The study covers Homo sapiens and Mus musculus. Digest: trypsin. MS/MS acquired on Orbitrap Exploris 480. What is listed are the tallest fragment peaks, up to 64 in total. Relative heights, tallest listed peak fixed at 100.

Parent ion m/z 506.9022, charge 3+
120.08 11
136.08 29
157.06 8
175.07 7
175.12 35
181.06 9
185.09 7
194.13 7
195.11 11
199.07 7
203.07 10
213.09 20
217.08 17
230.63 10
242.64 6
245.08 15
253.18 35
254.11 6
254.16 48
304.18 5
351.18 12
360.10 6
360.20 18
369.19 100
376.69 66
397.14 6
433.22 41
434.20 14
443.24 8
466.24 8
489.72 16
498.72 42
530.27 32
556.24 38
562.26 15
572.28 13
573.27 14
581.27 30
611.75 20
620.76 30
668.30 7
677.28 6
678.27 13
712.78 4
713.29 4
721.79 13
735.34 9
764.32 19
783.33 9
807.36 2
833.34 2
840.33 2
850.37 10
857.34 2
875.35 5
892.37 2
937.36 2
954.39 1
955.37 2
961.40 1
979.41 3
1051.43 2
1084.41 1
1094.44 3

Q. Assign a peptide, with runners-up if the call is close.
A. RFEPPQSDSDGQR
Conf.: 0.99

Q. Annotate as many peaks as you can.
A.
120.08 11 F immonium
136.08 29 ?
157.06 8 ?
175.07 7 ?
175.12 35 y1
181.06 9 ?
185.09 7 ?
194.13 7 ?
195.11 11 ?
199.07 7 ?
203.07 10 ?
213.09 20 ?
217.08 17 ?
230.63 10 ?
242.64 6 ?
245.08 15 ?
253.18 35 ?
254.11 6 ?
254.16 48 ?
304.18 5 b2
351.18 12 ?
360.10 6 ?
360.20 18 y3
369.19 100 b6-H2O++
376.69 66 ?
397.14 6 ?
433.22 41 b3
434.20 14 ?
443.24 8 ?
466.24 8 ?
489.72 16 ?
498.72 42 ?
530.27 32 b4
556.24 38 ?
562.26 15 y5
572.28 13 ?
573.27 14 ?
581.27 30 ?
611.75 20 ?
620.76 30 ?
668.30 7 ?
677.28 6 y6
678.27 13 ?
712.78 4 ?
713.29 4 ?
721.79 13 ?
735.34 9 ?
764.32 19 y7
783.33 9 ?
807.36 2 ?
833.34 2 ?
840.33 2 ?
850.37 10 ?
857.34 2 ?
875.35 5 y8-NH3
892.37 2 y8
937.36 2 ?
954.39 1 ?
955.37 2 ?
961.40 1 ?
979.41 3 ?
1051.43 2 ?
1084.41 1 ?
1094.44 3 ?

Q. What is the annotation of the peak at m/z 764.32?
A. The peak at m/z 764.32 is y7: the last 7 residues (SDSDGQR), charge 1+.

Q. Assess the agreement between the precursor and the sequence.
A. Taking 506.9026 as the calculated m/z, the error equals -0.7 ppm.

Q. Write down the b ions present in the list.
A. b2, b3 and b4.

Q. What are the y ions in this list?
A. y1, y3, y5, y6, y7 and y8.